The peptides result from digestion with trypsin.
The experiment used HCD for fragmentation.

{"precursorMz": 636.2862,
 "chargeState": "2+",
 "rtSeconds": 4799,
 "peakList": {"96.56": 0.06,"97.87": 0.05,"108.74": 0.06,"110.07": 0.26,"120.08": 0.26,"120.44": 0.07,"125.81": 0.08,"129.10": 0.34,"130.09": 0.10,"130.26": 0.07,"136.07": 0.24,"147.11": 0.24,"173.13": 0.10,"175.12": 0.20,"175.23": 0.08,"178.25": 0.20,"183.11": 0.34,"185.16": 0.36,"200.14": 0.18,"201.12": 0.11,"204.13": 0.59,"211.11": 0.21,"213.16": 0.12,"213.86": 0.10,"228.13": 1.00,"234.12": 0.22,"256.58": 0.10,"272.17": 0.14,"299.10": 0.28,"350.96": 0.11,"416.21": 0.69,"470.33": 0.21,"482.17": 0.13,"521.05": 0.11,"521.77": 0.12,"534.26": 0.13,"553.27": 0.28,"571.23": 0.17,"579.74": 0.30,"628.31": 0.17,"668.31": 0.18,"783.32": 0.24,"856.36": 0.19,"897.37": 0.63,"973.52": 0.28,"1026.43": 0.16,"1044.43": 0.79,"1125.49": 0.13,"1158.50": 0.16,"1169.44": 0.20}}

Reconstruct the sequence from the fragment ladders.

The 2+ precursor ion, m/z 636.2862, has neutral mass 1270.558 Da.

From the C-terminus, the y series, with water plus one proton (19.018) as its origin:
y1 147.11: +128.09 = K
y2 204.13: +57.02 = G
y4 416.21: +212.08 = a mass that would fit D + P
y5 553.27: +137.06 = H
y6 668.31: +115.04 = D
y7 783.32: +115.01 = D
y8 897.37: +114.05 = N
y9 1044.43: +147.06 = F
Subtract the last y ion from the whole peptide (MH+): 227.14 = a mass that would fit A + R, or L/I + N, or Q + V

b ions read from the N-terminal end; the starting point is a proton (1.007):
b2 228.13: +227.12 = a mass that would fit A + R, or L/I + N, or Q + V
b? 856.36: +628.23 = an unassigned stretch

Sequence with mass gaps: [227.12 Da]FNDDH[212.08 Da]GK.

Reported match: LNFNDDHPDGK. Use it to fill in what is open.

227.12: LN, 227.127 by calculation
212.08: PD, 212.080 by calculation
Total: 1270.558 Da calculated, 1270.558 Da from the precursor.

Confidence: 0.99
Peaks accounted for:
110.07 immonium H
120.08 immonium F
129.10 y1-18
130.09 y1-17
147.11 y1
200.14 a2
204.13 y2
211.11 b2-17
228.13 b2
416.21 y4
553.27 y5
571.23 y10-17(2+)
579.74 y10(2+)
668.31 y6
783.32 y7
856.36 b7
897.37 y8
1026.43 y9-18
1044.43 y9
1158.50 y10